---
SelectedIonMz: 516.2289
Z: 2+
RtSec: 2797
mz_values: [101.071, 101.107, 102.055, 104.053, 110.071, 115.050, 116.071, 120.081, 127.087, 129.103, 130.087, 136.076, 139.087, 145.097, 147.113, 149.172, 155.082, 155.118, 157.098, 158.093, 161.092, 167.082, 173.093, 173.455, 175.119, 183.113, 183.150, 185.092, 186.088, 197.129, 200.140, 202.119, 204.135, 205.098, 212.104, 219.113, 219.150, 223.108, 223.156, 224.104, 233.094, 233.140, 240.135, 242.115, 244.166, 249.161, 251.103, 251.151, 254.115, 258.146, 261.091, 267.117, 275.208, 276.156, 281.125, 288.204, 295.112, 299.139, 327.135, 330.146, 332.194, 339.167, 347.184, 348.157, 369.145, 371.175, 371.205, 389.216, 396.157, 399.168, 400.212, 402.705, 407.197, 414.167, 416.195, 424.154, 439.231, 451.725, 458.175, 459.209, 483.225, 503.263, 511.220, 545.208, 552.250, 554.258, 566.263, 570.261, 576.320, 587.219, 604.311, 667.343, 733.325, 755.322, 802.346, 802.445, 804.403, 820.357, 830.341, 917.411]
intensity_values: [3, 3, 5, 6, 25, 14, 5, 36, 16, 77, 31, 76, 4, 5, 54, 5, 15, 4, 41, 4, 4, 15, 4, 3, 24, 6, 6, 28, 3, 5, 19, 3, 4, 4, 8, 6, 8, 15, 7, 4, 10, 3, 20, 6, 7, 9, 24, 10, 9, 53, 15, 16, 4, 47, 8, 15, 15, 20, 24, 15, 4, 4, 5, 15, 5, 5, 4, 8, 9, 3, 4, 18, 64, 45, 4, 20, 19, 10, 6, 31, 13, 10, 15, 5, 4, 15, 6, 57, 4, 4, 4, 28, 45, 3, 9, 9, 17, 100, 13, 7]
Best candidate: GGPSYYMEK, very high
Mods: none
Molecular formula: C46H66N10O15S
Calculated mass: 1030.4430 Da
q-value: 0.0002
Ions assigned: y6 at 820.36, y1-H2O at 129.10, imm. Y at 136.08, y3 at 407.20, y4 at 570.26, y1 at 147.11, y2-H2O at 258.15, y2 at 276.16, y5 at 733.33, int(SYY) at 414.17, int(PS-CO) at 157.10, y1-NH3 at 130.09, y7++ at 459.21, int(PS) at 185.09, int(YY) at 327.14, int(SY) at 251.10, b4 at 299.14, int(YME) at 424.15, int(YM-CO) at 267.12, int(GP-CO) at 127.09, int(GP) at 155.08, int(ME) at 261.09, int(YM) at 295.11, int(PSYY) at 511.22, int(PSY) at 348.16, int(PSY-H2O) at 330.15, int(PS-H2O) at 167.08, int(SY-CO) at 223.11, b2 at 115.05, int(ME-CO) at 233.09, int(SYY-H2O) at 396.16, y6-H2O at 802.35, b3 at 212.10, b4-H2O at 281.13, y7 at 917.41, imm. M at 104.05, int(YYM) at 458.18, int(GPS) at 242.12, imm. E at 102.06, int(SYYM) at 545.21, y4-H2O at 552.25, int(GPS-H2O) at 224.10, int(YYME) at 587.22, imm. K at 101.11
Probable second peptide in the scan: NIHLDTYR, 2+, precursor 516.27. Ions: y1 at 175.12, y3 at 439.23, y4 at 554.26, y5 at 667.34, y6 at 804.40

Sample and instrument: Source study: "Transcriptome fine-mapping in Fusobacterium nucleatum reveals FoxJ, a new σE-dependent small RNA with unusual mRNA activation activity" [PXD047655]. Species: Fusobacterium nucleatum subsp. nucleatum ATCC 23726. Sample conditions: strain: ATCC 23726; material: cells; genome: NZ_CP028109.1. Digestion was done with trypsin. Precursors were fragmented using HCD; instrument: Orbitrap Fusion.